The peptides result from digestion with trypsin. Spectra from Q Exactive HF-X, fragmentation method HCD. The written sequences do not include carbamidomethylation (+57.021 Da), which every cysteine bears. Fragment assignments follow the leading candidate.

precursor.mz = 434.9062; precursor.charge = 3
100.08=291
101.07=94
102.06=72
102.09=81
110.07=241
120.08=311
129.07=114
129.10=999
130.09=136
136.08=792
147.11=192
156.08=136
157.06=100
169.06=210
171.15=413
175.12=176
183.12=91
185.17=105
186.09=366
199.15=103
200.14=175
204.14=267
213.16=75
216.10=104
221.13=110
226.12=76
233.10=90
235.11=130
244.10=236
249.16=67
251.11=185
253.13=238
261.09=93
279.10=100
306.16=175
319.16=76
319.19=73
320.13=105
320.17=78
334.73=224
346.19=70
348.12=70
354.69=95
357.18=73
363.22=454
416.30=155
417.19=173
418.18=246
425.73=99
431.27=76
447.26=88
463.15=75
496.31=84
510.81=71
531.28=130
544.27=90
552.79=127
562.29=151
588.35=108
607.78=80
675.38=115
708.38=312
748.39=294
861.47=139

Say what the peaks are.
147.11 → y1
416.30 → y3
588.35 → y5
748.39 → y6
861.47 → y7
552.79 → y9²⁺
199.15 → b2
129.10 → y1-H2O
130.09 → y1-NH3
200.14 → y3-NH3²⁺
544.27 → y9-NH3²⁺
171.15 → a2
102.06 → imm. E

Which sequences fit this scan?
VVNEICGDLRK - 99%